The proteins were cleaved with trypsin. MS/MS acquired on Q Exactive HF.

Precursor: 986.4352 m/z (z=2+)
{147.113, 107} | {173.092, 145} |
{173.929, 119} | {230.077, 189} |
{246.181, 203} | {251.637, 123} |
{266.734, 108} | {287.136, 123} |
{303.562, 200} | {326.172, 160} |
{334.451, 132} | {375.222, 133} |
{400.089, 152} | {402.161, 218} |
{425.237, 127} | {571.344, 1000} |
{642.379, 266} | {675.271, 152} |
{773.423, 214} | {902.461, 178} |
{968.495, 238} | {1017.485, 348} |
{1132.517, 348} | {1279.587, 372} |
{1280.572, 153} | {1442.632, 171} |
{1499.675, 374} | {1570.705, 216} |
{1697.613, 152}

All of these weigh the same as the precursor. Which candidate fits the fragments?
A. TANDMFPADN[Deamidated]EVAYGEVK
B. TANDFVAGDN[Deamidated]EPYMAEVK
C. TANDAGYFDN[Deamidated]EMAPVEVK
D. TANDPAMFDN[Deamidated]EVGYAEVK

C, that is, TANDAGYFDN[Deamidated]EMAPVEVK. Compare the matched b and y ions: 7 for A, 7 for B, 15 for C and 7 for D.

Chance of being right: 99%
Fragment assignments: y1 = 147.113; b2 = 173.092; internal ND = 230.077; y2 = 246.181; b3 = 287.136; internal PVE = 326.172; y3 = 375.222; b4 = 402.161; internal PVEV = 425.237; y5 = 571.344; y6 = 642.379; b7-H2O = 675.271; y7 = 773.423; y8 = 902.461; y9 = 1017.485; y10 = 1132.517; y11 = 1279.587; y13 = 1499.675; y14 = 1570.705